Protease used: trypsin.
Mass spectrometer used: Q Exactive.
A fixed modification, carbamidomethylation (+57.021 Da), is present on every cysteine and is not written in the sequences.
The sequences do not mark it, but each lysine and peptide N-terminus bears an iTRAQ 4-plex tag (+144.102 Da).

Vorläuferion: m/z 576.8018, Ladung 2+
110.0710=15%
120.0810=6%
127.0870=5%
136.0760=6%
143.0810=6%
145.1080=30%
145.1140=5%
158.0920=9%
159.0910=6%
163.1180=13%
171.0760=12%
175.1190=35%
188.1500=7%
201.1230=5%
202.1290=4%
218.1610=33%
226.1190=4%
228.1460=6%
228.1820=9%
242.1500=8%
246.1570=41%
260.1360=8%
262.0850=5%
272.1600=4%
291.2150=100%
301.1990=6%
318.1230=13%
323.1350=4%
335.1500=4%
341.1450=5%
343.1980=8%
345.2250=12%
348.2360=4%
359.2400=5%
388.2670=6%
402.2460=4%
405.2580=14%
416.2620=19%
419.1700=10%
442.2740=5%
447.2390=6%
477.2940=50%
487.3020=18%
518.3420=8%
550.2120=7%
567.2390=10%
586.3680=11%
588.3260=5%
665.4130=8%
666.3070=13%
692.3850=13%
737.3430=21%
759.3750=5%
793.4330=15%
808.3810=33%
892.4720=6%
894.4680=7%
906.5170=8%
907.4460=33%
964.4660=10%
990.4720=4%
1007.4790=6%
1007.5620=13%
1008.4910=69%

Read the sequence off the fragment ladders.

Precursor at m/z 576.8018 and 2+, hence neutral mass 1151.589 Da.

The y series is read from the C-terminus and starts from water plus a proton (19.018):
y1 175.1190: +156.1012 = R
y2 335.1500: +160.0310 = C(+57.02)
y4 567.2390: +232.0890 = a gap, perhaps M + T
y5 666.3070: +99.0680 = V
y6 737.3430: +71.0360 = A
y7 808.3810: +71.0380 = A
y8 907.4460: +99.0650 = V
Beyond the last y ion, up to the whole peptide (MH+): 245.15 = T with the terminal +144.10

Reading from the N-terminal end, the b series starts at a proton (1.007):
b1 246.1570: +245.1497 = T with the terminal +144.10
b2 345.2250: +99.0680 = V
b3 416.2620: +71.0370 = A
b4 487.3020: +71.0400 = A
b5 586.3680: +99.0660 = V

Partial sequence: TVAAV(232.0890 Da)CR.

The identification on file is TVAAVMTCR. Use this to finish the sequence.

Gap 232.0890 -> MT (232.088)
Peptide mass: 1151.591 Da (calculated).

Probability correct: 99%
Assignments:
145.1080 cleaved tag
158.0920 y1-NH3
175.1190 y1
218.1610 a1
242.1500 int VAA
246.1570 b1
318.1230 y2-NH3
335.1500 y2
345.2250 b2
388.2670 a3
416.2620 b3
419.1700 y3-NH3
487.3020 b4
550.2120 y4-NH3
567.2390 y4
586.3680 b5
666.3070 y5
737.3430 y6
808.3810 y7
907.4460 y8